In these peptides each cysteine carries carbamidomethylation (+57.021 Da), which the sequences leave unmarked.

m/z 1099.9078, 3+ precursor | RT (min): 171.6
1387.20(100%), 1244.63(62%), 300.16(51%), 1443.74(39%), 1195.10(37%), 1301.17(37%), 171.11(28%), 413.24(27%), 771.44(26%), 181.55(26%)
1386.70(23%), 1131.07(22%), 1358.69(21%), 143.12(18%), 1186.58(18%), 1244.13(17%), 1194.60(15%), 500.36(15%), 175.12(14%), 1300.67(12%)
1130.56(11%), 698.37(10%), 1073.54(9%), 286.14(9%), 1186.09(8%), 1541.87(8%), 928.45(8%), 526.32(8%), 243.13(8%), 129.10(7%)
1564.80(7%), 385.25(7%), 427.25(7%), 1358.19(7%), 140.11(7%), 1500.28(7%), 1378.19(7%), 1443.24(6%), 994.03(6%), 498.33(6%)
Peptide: AVELLGDIVQNCSLEDSQIEK(prop)ERDVILR (35%)
Ions assigned:
* 143.12 = a(2)
* 171.11 = b(2)
* 175.12 = y(1)
* 243.13 = int(EL)
* 286.14 = int(LGD)
* 300.16 = b(3)
* 385.25 = a(4)
* 413.24 = b(4)
* 427.25 = int(IEK(prop))
* 498.33 = a(5)
* 500.36 = y(4)
* 526.32 = b(5)
* 698.37 = b(7)
* 771.44 = y(12)^2
* 1073.54 = y(17)^2
* 1130.56 = y(18)^2
* 1131.07 = y(18)^2 isotope
* 1186.09 = y(19)-NH3^2
* 1186.58 = y(19)-NH3^2 isotope
* 1194.60 = y(19)^2
* 1195.10 = y(19)^2 isotope
* 1244.13 = y(20)^2
* 1300.67 = y(21)^2
* 1301.17 = y(21)^2 isotope
* 1358.19 = y(22)^2
* 1358.69 = y(22)^2 isotope
* 1378.19 = y(23)-NH3^2
* 1386.70 = y(23)^2
* 1443.24 = y(24)^2
* 1541.87 = y(12)

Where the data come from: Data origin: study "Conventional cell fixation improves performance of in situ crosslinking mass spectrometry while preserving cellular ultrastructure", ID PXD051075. The study's record names Escherichia coli and Homo sapiens. The sample: strain: A549; material: cells; treatment: no fixation; dose: 1 mM labeling reagent; time: 30 min labeling; medium: Ham's F-12K with 10% FBS. The peptides result from digestion with trypsin. Acquisition details: instrument Orbitrap Eclipse, fragmentation HCD.